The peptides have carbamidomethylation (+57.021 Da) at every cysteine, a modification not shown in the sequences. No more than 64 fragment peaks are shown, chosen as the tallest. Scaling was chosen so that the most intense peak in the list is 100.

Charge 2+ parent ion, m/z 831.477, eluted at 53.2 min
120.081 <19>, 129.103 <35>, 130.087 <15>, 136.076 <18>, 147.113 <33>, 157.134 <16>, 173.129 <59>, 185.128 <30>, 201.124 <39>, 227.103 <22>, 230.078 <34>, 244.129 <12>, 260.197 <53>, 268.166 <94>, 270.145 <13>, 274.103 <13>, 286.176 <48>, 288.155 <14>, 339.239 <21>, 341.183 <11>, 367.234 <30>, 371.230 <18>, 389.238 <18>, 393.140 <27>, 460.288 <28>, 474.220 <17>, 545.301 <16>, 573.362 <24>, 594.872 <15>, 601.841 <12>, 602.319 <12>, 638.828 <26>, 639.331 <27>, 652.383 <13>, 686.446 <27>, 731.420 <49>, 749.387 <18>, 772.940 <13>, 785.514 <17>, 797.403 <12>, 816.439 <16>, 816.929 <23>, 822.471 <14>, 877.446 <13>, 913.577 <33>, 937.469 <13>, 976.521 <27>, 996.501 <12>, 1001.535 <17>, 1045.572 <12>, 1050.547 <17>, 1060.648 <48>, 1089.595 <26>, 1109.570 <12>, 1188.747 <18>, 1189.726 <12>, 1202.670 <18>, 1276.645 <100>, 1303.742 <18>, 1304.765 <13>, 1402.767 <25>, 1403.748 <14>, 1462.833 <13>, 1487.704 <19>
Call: SLSADKFQVLLAELK
Confidence: 99%
Calculated mass: 1660.9400 Da
Share of listed intensity explained: 55%
Cleavages seen: 13 of 14
Marked peaks: 173.13 is a2; 260.20 is y2; 731.42 is y13++; 1060.65 is y9; 201.12 is b2; 129.10 is y1-H2O; 147.11 is y1; 913.58 is y8; 185.13 is int LA; 686.45 is y6; 976.52 is b9; 1089.60 is b10; 1402.77 is b13; 573.36 is y5; 120.08 is immonium F; 371.23 is y3-H2O; 1303.74 is y11; 1188.75 is y10; 749.39 is b7; 389.24 is y3; 1202.67 is b11; 785.51 is y7; 474.22 is b5; 545.30 is b10++; 157.13 is int LA-CO; 130.09 is y1-NH3; 594.87 is y10++; 288.16 is b3; 822.47 is prec-H2O++; 270.15 is b3-H2O; 877.45 is b8; 652.38 is y11++; 274.10 is int SAD; 601.84 is b11++; 244.13 is int DK; 602.32 is b6; 341.18 is b4-H2O

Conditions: Sampled organism(s): Homo sapiens. Ion dissociation was performed by HCD.